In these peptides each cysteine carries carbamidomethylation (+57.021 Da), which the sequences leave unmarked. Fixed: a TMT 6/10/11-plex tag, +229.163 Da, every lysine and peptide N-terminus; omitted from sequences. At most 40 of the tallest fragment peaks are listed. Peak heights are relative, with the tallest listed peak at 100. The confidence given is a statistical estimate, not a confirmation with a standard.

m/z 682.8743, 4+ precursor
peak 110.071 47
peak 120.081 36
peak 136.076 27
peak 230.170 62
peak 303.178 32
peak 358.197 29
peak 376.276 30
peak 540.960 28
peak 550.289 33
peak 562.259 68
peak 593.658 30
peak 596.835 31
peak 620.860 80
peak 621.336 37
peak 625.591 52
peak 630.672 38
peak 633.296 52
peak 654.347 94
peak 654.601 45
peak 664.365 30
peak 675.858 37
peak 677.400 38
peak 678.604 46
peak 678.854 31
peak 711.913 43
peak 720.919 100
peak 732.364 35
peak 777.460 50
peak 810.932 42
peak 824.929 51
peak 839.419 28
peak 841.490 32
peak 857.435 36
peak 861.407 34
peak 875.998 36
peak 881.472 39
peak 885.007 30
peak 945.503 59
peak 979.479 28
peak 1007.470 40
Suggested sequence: ALKPPCDLSLQSVEVAGSDGAR
Assignment confidence: confident, 99%
Modified residues: only the fixed ones
Molecular formula: C111[13C]8H200N30[15N]2O38S
Matched intensity: 40%
Bond coverage: 11 of 21
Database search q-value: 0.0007
Observed mass: 2727.468 Da
Assigned peaks:
peak 110.071 47 = ?
peak 120.081 36 = ?
peak 136.076 27 = ?
peak 230.170 62 = cleaved tag
peak 303.178 32 = y3
peak 358.197 29 = ?
peak 376.276 30 = ?
peak 540.960 28 = ?
peak 550.289 33 = ?
peak 562.259 68 = y6
peak 593.658 30 = ?
peak 596.835 31 = ?
peak 620.860 80 = b7^2+
peak 621.336 37 = ?
peak 625.591 52 = ?
peak 630.672 38 = ?
peak 633.296 52 = y7
peak 654.347 94 = ?
peak 654.601 45 = ?
peak 664.365 30 = ?
peak 675.858 37 = ?
peak 677.400 38 = b8^2+
peak 678.604 46 = ?
peak 678.854 31 = ?
peak 711.913 43 = b9-H2O^2+
peak 720.919 100 = b9^2+
peak 732.364 35 = y8
peak 777.460 50 = b10^2+
peak 810.932 42 = ?
peak 824.929 51 = ?
peak 839.419 28 = ?
peak 841.490 32 = b11^2+
peak 857.435 36 = ?
peak 861.407 34 = y9
peak 875.998 36 = b12-H2O^2+
peak 881.472 39 = ?
peak 885.007 30 = b12^2+
peak 945.503 59 = ?
peak 979.479 28 = ?
peak 1007.470 40 = ?

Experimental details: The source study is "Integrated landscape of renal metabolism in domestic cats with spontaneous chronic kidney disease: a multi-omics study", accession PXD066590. Source species: Felis catus. Sample conditions: material: kidney medulla. Digestion of the proteins employed trypsin. Instrument for these spectra: Orbitrap Fusion Lumos.